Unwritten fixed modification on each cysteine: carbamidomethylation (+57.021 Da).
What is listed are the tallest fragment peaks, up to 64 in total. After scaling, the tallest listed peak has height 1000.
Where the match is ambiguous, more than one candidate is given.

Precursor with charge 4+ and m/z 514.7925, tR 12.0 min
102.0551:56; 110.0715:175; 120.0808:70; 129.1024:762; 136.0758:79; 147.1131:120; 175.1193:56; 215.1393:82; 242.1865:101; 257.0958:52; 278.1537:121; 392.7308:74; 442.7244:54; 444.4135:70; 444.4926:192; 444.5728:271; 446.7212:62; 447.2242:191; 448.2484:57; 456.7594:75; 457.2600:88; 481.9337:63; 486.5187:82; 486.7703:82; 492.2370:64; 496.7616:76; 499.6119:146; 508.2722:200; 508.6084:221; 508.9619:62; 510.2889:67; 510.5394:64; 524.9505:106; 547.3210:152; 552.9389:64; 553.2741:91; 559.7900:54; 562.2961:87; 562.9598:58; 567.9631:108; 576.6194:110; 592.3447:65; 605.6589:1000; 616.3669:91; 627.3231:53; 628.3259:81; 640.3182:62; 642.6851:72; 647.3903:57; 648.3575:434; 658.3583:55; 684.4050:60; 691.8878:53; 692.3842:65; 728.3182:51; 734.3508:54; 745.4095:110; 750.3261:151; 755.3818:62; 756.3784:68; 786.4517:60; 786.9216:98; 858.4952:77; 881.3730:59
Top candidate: LKLEEKNRELEEELRK
Confidence in the match: 0.99
Theoretical neutral mass: 2055.1324 Da
Bond coverage: 8 of 15
Measured neutral mass: 2055.141 Da
Stretches of unproven order: N7-E11, E12-R15
Peak assignments: 147.11 y1; 658.36 y10²⁺; 481.93 y11³⁺; 786.92 y12²⁺; 524.95 y12³⁺; 567.96 y13³⁺; 605.66 y14³⁺; 648.36 y15³⁺; 486.52 y15⁴⁺; 242.19 b2; 691.89 b11²⁺; 129.10 y1-H2O; 510.29 parent-H2O⁴⁺; 510.54 parent-NH3⁴⁺; 102.06 imm(E); 486.77 y15⁴⁺ isotope; 692.38 b11²⁺ isotope

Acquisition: Sample: Homo sapiens. Recorded for this sample: clinical group: histologically normal; time: fetal; material: ovary; extract: basic reversed-phase peptide fractionation; method: basic reversed-phase fractionation, LTQ Orbitrap Velos; fraction: 13. Digestion enzyme: trypsin. Fragmentation = HCD.